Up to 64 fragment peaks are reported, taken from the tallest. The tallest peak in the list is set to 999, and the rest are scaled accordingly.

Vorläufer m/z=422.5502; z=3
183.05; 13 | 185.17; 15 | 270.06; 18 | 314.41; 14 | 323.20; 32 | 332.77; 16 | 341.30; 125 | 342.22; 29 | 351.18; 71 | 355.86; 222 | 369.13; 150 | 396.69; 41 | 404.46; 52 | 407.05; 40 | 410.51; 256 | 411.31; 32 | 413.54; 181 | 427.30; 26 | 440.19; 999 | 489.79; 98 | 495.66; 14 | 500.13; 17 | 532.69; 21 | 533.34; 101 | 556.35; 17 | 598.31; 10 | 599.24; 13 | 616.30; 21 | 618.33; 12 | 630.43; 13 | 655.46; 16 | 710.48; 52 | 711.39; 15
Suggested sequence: EASVSHVEIER[Label:13C(6)15N(4)]
Confidence: 0.99
Theoretical neutral mass: 1264.6287 Da | Error: +0.1 ppm | Intensity explained: 63% | Cleavages seen: 7 of 10 | Protein: Small ribosomal subunit protein uS3 (rpsC, A6QJ86) | Species: Staphylococcus aureus
Peak assignments: {"355.86": "b7²⁺", "369.13": "b4-H2O", "396.69": "y6²⁺", "427.30": "y3", "440.19": "y7²⁺", "489.79": "y8²⁺", "533.34": "y9²⁺", "655.46": "y5", "710.48": "b7", "711.39": "b7 isotope"}

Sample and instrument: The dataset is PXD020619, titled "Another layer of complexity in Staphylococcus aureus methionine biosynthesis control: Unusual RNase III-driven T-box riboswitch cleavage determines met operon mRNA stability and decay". Species of origin: Staphylococcus aureus subsp. aureus str. Newman. Sample details: strain: Newman; material: cells; medium: chemically defined medium without methionine; treatment: methionine addition after methionine deprivation; dose: 10 mM methionine. The digestion used trypsin. Fragment m/z values are accurate only to about 0.5.